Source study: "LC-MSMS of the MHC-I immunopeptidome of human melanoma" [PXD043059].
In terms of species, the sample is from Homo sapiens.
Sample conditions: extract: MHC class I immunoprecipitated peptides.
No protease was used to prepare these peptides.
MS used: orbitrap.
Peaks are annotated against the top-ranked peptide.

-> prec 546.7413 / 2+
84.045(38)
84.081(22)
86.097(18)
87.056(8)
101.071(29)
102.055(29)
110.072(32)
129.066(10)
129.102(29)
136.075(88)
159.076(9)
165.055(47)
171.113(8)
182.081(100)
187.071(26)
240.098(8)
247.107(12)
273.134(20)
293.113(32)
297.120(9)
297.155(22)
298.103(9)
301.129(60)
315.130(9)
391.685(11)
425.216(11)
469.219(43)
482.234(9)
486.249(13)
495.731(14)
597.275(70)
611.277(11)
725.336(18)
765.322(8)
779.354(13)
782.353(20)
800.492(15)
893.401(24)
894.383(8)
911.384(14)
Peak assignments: y1 +Y at 182.081; b2 +HY at 301.129; b4 +PA at 469.219; b5 +Q at 597.275; b6 +Q at 725.336; b7 +G at 782.353; b7^2 at 391.685; y2-H2O at 293.113; b7-NH3 at 765.322; b8-H2O at 893.401; b8-NH3 at 894.383; a2 at 273.134; internal GE-CO at 159.076; internal GE at 187.071; internal QGE-H2O at 297.120; internal PAQ at 297.155; internal QGE at 315.130; internal PAQQ at 425.216; internal PAQQG at 482.234; internal PAQQGE at 611.277; Imm-E-H2O at 84.045; Imm-Q at 101.071; Imm-E at 102.055; Imm-H at 110.072; Imm-Y at 136.075
Call: HYPAQQGEY (prob. 0.99)
Mods: none | Molecular formula: C49H65N13O16 | Bonds covered: 6 of 8 | Protein: BAG family molecular chaperone regulator 3 (BAG3, O95817) | Residues: 232-240